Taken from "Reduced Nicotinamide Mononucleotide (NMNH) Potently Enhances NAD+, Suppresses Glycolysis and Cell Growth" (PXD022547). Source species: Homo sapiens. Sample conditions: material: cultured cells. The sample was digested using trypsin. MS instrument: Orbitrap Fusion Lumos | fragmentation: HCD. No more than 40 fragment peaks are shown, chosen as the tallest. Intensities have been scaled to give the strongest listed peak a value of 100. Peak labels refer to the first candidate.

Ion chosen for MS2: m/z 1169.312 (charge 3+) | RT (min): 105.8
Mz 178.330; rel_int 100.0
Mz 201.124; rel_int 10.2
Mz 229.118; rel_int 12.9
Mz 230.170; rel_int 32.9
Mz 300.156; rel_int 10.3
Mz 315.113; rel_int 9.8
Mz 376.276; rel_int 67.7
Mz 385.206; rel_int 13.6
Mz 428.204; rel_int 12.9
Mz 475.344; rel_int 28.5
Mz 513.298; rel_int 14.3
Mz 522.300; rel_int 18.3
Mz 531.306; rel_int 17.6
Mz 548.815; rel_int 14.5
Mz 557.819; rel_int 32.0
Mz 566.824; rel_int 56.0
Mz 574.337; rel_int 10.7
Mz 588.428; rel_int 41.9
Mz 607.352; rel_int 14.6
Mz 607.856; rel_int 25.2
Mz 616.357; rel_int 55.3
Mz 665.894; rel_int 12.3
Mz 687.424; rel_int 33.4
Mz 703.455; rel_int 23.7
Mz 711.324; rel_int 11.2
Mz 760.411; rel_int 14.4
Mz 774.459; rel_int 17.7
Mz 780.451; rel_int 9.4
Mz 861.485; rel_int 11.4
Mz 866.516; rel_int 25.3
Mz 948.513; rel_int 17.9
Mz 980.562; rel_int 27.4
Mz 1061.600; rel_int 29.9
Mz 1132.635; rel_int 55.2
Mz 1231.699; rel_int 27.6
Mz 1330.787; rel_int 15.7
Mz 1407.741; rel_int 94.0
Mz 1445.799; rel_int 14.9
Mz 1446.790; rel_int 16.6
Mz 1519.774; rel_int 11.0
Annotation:
376.28  y1 +K[TMT6plex]
475.34  y2 +V
588.43  y3 +L
703.46  y4 +D
866.52  y5 +Y
980.56  y6 +N
1407.74  y10
574.34  b3 +DK[TMT6plex]T
687.42  b4 +I
774.46  b5 +S
861.49  b6 +S
948.51  b7 +S
1061.60  b8 +L
531.31  b8²⁺
1132.64  b9 +A
566.82  b9²⁺
1231.70  b10 +V
616.36  b10²⁺
1330.79  b11 +V
665.89  b11²⁺
1445.80  b12 +D
522.30  b8-H2O²⁺
557.82  b9-H2O²⁺
607.35  b10-H2O²⁺
607.86  b10-NH3²⁺
201.12  int(IS)
229.12  int(DL)
300.16  int(IDA)
315.11  int(PGC[Carbamidomethyl])
385.21  int(AVVD)
230.17  intact tag
1446.79  b12 13C
Ranked matches:
1. DK[TMT6plex]TISSSLAVVDLIDAIQPGC[Carbamidomethyl]INYDLVK[TMT6plex], 0.95
2. K[TMT6plex]DTISSSLAVVDLIDAIQPGC[Carbamidomethyl]INYDLVK[TMT6plex], 0.05
Chemical formula: C150[13C]8H263N35[15N]2O49S; Theoretical neutral mass: 3504.9155 Da; Matched intensity: 82%; Bonds covered: 17 of 27; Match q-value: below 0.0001; Source protein: Plastin-3 (PLS3, P13797); Protein positions: 546-573; Measured neutral mass: 3504.914 Da